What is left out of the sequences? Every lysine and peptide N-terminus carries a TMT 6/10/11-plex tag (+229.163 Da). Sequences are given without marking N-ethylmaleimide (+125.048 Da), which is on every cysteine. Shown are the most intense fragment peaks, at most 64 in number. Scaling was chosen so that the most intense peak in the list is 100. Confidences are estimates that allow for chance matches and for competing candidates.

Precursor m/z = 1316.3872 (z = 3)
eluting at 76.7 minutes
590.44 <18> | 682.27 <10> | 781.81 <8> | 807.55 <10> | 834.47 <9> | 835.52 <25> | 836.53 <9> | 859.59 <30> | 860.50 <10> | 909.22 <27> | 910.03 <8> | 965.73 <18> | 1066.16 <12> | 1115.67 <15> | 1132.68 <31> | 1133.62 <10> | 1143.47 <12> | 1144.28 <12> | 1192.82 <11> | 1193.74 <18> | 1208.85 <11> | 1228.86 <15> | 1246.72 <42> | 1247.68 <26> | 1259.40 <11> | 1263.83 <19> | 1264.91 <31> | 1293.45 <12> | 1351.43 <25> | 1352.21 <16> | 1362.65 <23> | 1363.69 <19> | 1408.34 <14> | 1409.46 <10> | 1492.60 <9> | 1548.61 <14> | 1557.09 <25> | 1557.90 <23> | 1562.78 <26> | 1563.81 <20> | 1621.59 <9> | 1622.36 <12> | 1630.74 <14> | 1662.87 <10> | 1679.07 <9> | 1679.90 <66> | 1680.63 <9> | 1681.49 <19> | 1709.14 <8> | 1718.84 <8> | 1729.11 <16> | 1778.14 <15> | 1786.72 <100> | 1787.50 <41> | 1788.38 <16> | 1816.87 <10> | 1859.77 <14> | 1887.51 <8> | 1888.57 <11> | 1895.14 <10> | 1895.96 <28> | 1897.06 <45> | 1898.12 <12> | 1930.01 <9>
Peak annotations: y3 = 590.44, y10++ = 781.81, a3 = 807.55, y5 = 834.47, b3 = 835.52, b3 isotope = 836.53, b12++ = 859.59, b13++ = 909.22, b14++ = 965.73, y14++ = 1066.16, y15++ or b6-NH3 = 1115.67, b6 = 1132.68, b6 isotope = 1133.62, b16++ = 1143.47, y17++ = 1208.85, b18++ = 1228.86, b7 = 1246.72, b7 isotope = 1247.68, y18++ = 1259.40, b19++ = 1293.45, y20++ = 1351.43, y8 = 1362.65, y8 isotope = 1363.69, y21++ = 1408.34, y24++ or b22++ = 1557.09, y10 = 1562.78, y10 isotope = 1563.81, b23++ = 1622.36, y25++ = 1630.74, b25++ = 1729.11, b26++ = 1786.72, b13 = 1816.87, b14 = 1930.01
Leading candidate: KTFPTVNPSTGEVICQVAEGNKEDVDK (confidence 99%)
PTMs: only the fixed ones
Molecular formula: C162[13C]16H288N38[15N]4O55S
Calculated monoisotopic mass: 3946.1169 Da
Precursor mass error: +5.8 ppm
Intensity explained: 56%
Backbone bonds with an ion: 18 of 26
Protein's organism: Mus musculus

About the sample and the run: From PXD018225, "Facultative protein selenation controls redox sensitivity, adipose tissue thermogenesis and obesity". Organism: Mus musculus. Proteins were proteolysed with trypsin. Mass spectrometer LTQ Orbitrap Velos, fragmentation CID. Fragment m/z values are accurate only to about 0.5.